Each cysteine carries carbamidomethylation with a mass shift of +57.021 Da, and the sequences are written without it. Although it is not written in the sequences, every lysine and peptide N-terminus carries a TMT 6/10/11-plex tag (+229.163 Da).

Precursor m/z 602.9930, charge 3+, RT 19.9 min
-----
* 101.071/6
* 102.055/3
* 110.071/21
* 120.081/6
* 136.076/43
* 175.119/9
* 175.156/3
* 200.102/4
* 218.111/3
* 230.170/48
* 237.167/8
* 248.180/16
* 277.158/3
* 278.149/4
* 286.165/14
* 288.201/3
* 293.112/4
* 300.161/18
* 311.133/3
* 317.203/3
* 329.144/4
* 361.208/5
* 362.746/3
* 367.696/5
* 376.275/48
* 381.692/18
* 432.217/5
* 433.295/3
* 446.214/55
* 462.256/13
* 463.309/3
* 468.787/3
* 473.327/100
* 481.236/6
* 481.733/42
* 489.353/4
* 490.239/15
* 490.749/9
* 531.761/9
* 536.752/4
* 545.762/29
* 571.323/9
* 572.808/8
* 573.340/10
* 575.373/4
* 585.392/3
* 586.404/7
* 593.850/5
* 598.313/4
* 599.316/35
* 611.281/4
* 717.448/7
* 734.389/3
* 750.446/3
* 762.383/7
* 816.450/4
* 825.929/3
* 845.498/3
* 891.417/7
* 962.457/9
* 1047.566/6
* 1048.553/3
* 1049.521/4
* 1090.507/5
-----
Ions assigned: 376.275 = y1 +K, 473.327 = y2 +P, 237.167 = y2++, 586.404 = y3 +L, 717.448 = y4 +M, 361.208 = b1 +M, 462.256 = b2 +T, 599.316 = b3 +H, 300.161 = b3++, 762.383 = b4 +Y, 381.692 = b4++, 891.417 = b5 +E, 446.214 = b5++, 962.457 = b6 +A, 481.733 = b6++, 1090.507 = b7 +Q, 545.762 = b7++, 611.281 = b8++ +M, 536.752 = b7-H2O++, 571.323 = a3, 200.102 = int(AQ), 293.112 = int(YE), 311.133 = int(EAQ-H2O), 329.144 = int(EAQ), 101.071 = Imm-Q, 102.055 = Imm-E, 110.071 = Imm-H, 136.076 = Imm-Y, 230.170 = tag ion
Best match: MTHYEAQMLPK
Estimated confidence: 0.99
Modifications: only the fixed ones | Molecular formula: C75[13C]8H133N17[15N]2O21S2 | Theoretical neutral mass: 1805.9574 Da | Error: -0.1 ppm | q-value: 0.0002 | Protein's organism: Gallus gallus | Residues the ladder does not order: none

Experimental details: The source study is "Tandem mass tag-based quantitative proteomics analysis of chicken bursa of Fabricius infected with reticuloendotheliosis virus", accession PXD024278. The sample was taken from Gallus gallus. Sample conditions: strain: specific-pathogen-free chicken; material: bursa of Fabricius; fraction: 5. Enzyme used for proteolysis: trypsin. Run on Q Exactive Plus, fragmented with HCD.